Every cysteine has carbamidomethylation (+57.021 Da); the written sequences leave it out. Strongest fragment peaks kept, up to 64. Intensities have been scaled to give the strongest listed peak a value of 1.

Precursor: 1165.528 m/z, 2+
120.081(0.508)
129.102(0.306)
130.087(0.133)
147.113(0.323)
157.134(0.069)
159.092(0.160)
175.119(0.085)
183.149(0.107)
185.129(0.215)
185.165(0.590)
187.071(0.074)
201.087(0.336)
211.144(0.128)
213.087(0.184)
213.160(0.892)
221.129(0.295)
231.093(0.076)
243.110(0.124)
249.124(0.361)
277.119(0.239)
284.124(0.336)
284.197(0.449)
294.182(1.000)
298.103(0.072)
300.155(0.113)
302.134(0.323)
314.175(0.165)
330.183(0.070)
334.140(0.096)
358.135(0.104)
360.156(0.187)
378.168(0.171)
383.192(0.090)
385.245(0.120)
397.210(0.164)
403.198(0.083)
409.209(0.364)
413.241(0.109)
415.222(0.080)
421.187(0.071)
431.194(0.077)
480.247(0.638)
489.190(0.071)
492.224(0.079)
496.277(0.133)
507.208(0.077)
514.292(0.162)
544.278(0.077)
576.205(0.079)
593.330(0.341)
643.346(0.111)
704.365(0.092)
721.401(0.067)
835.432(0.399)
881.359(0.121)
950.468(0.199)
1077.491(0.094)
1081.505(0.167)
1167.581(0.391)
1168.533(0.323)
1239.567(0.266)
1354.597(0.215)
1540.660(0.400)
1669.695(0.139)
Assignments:
147.113 → y1
294.182 → y2
409.209 → y3
480.247 → y4
593.330 → y5
835.432 → y7
950.468 → y8
1081.505 → y9
1168.533 → y10
1239.567 → y11
1354.597 → y12
1540.660 → y14
1669.695 → y15
213.160 → b2
284.197 → b3
413.241 → b4
514.292 → b5
129.102 → y1-H2O
130.087 → y1-NH3
704.365 → y6-NH3
496.277 → b5-H2O
643.346 → b6-H2O
185.165 → a2
385.245 → a4
157.134 → LA-CO internal
185.129 → LA internal
187.071 → EG internal
201.087 → AE internal
221.129 → TF-CO internal
243.110 → NQ internal
249.124 → TF internal
277.119 → FE internal
284.124 → AET-H2O internal
300.155 → IAD internal
302.134 → AET internal
334.140 → FEG internal
358.135 → DNQ internal
360.156 → ETF-H2O internal
378.168 → ETF internal
415.222 → LAET internal
507.208 → ETFE internal
120.081 → Imm-F
Best hit: VLAETFEGEDASMDNQIADFK
Probability correct: 99%
Modifications: none
Formula: C100H152N24O38S
Monoisotopic mass: 2329.0420 Da
Cleavages seen: 17 of 20
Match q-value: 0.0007
Order not fixed by the main ion series: V1-L2, G8-E9, N15-Q16

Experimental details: Species in the dataset: Spodoptera frugiperda and Trichoplusia ni. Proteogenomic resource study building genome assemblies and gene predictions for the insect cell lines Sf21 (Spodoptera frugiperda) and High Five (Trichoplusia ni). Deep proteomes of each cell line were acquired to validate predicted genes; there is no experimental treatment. Cell pellets lysed by sonication in RapiGest, reduced/alkylated, TCA precipitated, LysC/trypsin digested, HLB desalted, offline high-pH RP fractionation into 10 pooled fractions; nanoLC-MS/MS DDA HCD on Orbitrap Fusion Lumos. Digest: trypsin. Peaks come from MaxQuant's processed lists, in which most multiply charged fragments are given as 1+.